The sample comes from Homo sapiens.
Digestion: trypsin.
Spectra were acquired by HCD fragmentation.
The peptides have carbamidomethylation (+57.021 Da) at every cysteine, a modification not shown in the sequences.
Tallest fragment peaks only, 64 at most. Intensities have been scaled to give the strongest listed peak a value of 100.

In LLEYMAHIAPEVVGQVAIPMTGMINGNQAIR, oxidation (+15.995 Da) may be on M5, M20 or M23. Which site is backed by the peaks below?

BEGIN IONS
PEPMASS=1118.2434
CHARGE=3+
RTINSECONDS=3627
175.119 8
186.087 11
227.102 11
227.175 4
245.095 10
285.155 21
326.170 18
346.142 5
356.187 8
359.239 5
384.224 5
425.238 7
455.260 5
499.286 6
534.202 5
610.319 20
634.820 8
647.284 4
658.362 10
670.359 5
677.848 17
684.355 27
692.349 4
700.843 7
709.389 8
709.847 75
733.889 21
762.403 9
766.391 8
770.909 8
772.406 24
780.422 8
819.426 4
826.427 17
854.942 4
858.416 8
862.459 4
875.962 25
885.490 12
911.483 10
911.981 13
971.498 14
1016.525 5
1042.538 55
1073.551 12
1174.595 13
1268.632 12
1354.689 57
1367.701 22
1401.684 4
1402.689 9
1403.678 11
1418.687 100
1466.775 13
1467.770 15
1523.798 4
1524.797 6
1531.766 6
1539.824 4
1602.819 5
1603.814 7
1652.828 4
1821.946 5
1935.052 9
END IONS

The modified residue is M20: LLEYMAHIAPEVVGQVAIPM[+15.9949]TGMINGNQAIR. y9 at 1016.525 and y11 at 1174.595 can be matched with the modification on M20, but not with it on M23. When tested against y13 2+ at 709.847, b9 at 1042.538 and y13 at 1418.687, the placement at M20 holds and the placement at M5 does not.

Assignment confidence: firm
Ion assignments:
y13: 1418.687
y13 2+: 709.847
y13-CH4SO: 1354.689
b9: 1042.538
b12 2+: 684.355
b16 2+: 875.962
y7: 772.406
b12: 1367.701
int VGQ: 285.155
b13 2+: 733.889
int PEVVGQ: 610.319
int PEV: 326.170
b15 2+: 826.427
y13-CH4SO 2+: 677.848
y14-CH4SO: 1467.770
b8: 971.498
b13: 1466.775
y11: 1174.595
b17 2+ 13C: 911.981
y8: 885.490
b11: 1268.632
y10: 1073.551
int PE: 227.102
int GQ: 186.087
b17 2+: 911.483
int PM[+15.9949]: 245.095
y6: 658.362
b18: 1935.052
b14 2+: 762.403
b11 2+: 634.820
b7: 858.416
y1: 175.119
y14 2+: 766.391
int PEVV: 425.238
y15 13C: 1603.814
y13-H2O 2+: 700.843
b14 13C: 1524.797
y14: 1531.766
y15: 1602.819
int VVGQ: 384.224
int PM[+15.9949]T: 346.142
b17: 1821.946
y3: 359.239
y9: 1016.525
int PM[+15.9949]TGM: 534.202
b2: 227.175
int PM[+15.9949]TGMI: 647.284
b14: 1523.798